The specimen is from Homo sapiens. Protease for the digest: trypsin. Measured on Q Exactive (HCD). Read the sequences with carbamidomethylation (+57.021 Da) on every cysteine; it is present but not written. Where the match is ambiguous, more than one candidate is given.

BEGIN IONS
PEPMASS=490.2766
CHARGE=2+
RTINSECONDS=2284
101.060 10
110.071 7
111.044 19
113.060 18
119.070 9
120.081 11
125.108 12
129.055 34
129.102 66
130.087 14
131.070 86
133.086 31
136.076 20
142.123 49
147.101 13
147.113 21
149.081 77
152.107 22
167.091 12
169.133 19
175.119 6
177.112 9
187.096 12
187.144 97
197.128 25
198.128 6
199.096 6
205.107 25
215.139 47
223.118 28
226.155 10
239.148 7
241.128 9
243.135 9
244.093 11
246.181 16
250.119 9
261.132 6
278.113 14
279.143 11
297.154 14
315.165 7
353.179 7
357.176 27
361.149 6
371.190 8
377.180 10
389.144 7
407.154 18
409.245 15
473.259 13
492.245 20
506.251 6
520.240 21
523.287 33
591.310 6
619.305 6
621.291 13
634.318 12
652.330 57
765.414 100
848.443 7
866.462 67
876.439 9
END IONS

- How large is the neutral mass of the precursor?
  978.539 Da [(m/z − 1.00728) × 2].

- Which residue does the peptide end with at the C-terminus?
  It is lysine (K).

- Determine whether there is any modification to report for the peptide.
  No, nothing to report.

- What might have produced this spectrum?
  LTLENYVK
Confidence: 99%

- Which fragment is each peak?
  129.102 y1-H2O
130.087 y1-NH3
136.076 Y immonium
147.113 y1
187.144 a2
197.128 b2-H2O
215.139 b2
246.181 y2
357.176 int LEN
377.180 int NYV
389.144 int ENY-H2O
407.154 int ENY
409.245 y3
520.240 int LENY
523.287 y4
634.318 y5-H2O
652.330 y5
765.414 y6
848.443 y7-H2O
866.462 y7

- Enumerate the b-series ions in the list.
  b2.

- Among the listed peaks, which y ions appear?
  y1, y2, y3, y4, y5, y6 and y7.